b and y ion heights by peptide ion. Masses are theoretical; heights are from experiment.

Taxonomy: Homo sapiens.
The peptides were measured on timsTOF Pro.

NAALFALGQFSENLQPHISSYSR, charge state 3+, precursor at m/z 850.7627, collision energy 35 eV
257.12,439 <b3> | 370.21,659 <b4> |
425.21,345 <y3> | 473.74,363 <y8^2+> |
517.28,390 <b5> | 588.31,260 <b6> |
599.28,645 <y5> | 651.33,363 <y11^2+> |
701.40,358 <b7> | 712.36,197 <y6> |
715.85,430 <y12^2+> | 758.42,121 <b8> |
759.37,394 <y13^2+> | 832.90,278 <y14^2+> |
849.42,318 <y7> | 886.48,448 <b9> |
896.93,779 <y15^2+> | 925.45,999 <y16^2+> |
946.47,202 <y8> | 981.99,49 <y17^2+> |
1017.51,677 <y18^2+> | 1033.55,430 <b10> |
1074.53,224 <y9> | 1091.04,331 <y19^2+> |
1147.58,363 <y20^2+> | 1301.66,314 <y11>

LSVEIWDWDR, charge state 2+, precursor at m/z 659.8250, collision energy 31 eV
429.23,401 <b4> | 476.23,437 <y3> |
542.32,308 <b5> | 591.25,330 <y4> |
728.40,281 <b6> | 777.33,598 <y5> |
890.42,999 <y6> | 1019.46,201 <y7> |
1118.53,196 <y8> | 1205.56,268 <y9>

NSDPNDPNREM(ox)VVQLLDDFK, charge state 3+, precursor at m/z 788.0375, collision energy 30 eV
202.08,494 <b2> | 294.18,780 <y2> |
317.11,999 <b3> | 409.21,342 <y3> |
414.16,435 <b4> | 524.24,234 <y4> |
538.80,479 <y9^2+> | 637.32,160 <y5> |
643.23,156 <b6> | 742.83,382 <b13^2+> |
860.44,487 <y14^2+> | 878.46,267 <y7> |
1023.50,245 <y17^2+> | 1076.60,401 <y9>

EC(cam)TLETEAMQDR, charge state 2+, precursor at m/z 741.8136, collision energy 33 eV
290.08,755 <b2> | 418.20,557 <y3> |
633.25,709 <b5> | 734.30,999 <b6> |
850.37,801 <y7> | 863.35,694 <b7> |
1308.51,823 <b11>

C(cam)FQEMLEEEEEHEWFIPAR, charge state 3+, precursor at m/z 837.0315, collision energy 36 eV
308.11,444 <b2> | 343.21,467 <y3> |
436.16,999 <b3> | 456.29,314 <y4> |
528.27,425 <y8^2+> | 565.21,539 <b4> |
603.36,318 <y5> | 657.32,448 <y10^2+> |
696.25,168 <b5> | 721.84,306 <y11^2+> |
786.36,398 <y12^2+> | 789.44,436 <y6> |
850.88,299 <y13^2+> | 860.83,490 <b13^2+> |
907.42,410 <y14^2+> | 918.48,77 <y7> |
938.37,180 <b7> | 972.94,390 <y15^2+> |
1037.46,566 <y16^2+> | 1101.49,475 <y17^2+> |
1184.58,165 <y9> | 1325.50,234 <b10>

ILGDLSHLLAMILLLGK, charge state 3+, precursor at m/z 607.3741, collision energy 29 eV
317.22,276 <y3> | 399.22,515 <b4> |
430.30,735 <y4> | 543.39,239 <y5> |
599.34,232 <b6> | 611.39,792 <y11^2+> |
656.47,314 <y6> | 711.45,534 <y13^2+> |
736.40,515 <b7> | 787.51,478 <y7> |
797.47,999 <y15^2+> | 849.48,521 <b8> |
854.02,484 <y16^2+>

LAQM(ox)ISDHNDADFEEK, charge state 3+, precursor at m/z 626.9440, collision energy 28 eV
276.16,785 <y2> | 313.19,547 <b3> |
456.72,785 <b8^2+> | 460.22,415 <b4> |
552.27,295 <y4> | 552.73,521 <y9^2+> |
571.25,440 <b10^2+> | 573.31,440 <b5> |
653.76,402 <y11^2+> | 710.30,704 <y12^2+> |
738.33,69 <y6> | 783.82,798 <y13^2+> |
847.85,302 <y14^2+> | 853.36,314 <y7> |
866.86,421 <b15^2+> | 883.37,999 <y15^2+> |
967.40,371 <y8> | 1104.46,308 <y9> |
1219.49,195 <y10>

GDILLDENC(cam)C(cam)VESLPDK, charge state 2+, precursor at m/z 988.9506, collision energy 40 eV
359.19,999 <y3> | 399.22,562 <b4> |
512.31,492 <b5> | 559.31,562 <y5> |
627.33,562 <b6> | 688.35,601 <y6> |
787.42,624 <y7> | 870.42,265 <b8>

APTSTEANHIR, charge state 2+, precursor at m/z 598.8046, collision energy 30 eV
539.30,735 <y4> | 587.27,883 <b6> |
610.34,999 <y5> | 739.38,354 <y6> |
840.43,619 <y7> | 927.46,522 <y8> |
1028.51,825 <y9>

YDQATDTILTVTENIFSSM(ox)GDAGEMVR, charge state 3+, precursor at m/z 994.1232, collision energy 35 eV
274.19,393 <y2> | 405.23,421 <y3> |
407.16,701 <b3> | 478.19,337 <b4> |
534.27,427 <y4> | 578.24,376 <y11^2+> |
579.24,668 <b5> | 591.29,455 <y5> |
651.78,477 <y12^2+> | 662.33,387 <y6> |
694.27,477 <b6> | 777.36,427 <y7> |
795.32,443 <b7> | 834.38,999 <y8> |
880.38,488 <y16^2+> | 908.40,769 <b8> |
929.92,634 <y17^2+> | 980.44,550 <y18^2+> |
981.41,286 <y9> | 1021.48,505 <b9> |
1036.98,544 <y19^2+> | 1068.44,107 <y10> |
1122.53,140 <b10> | 1155.48,56 <y11> |
1221.60,219 <b11> | 1252.09,382 <y23^2+> |
1302.55,460 <y12> | 1322.65,342 <b12>

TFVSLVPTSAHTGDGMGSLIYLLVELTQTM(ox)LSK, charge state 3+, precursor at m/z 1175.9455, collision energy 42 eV
347.23,604 <y3> | 435.22,999 <b4> |
548.31,669 <b5> | 595.31,596 <y5> |
647.38,637 <b6> | 723.37,451 <y6> |
777.93,250 <y13^2+> | 801.39,902 <b16^2+> |
824.42,693 <y7> | 1003.55,242 <b10> |
1057.07,491 <y19^2+> | 1066.54,354 <y9> |
1165.61,338 <y10> | 1601.76,403 <b16>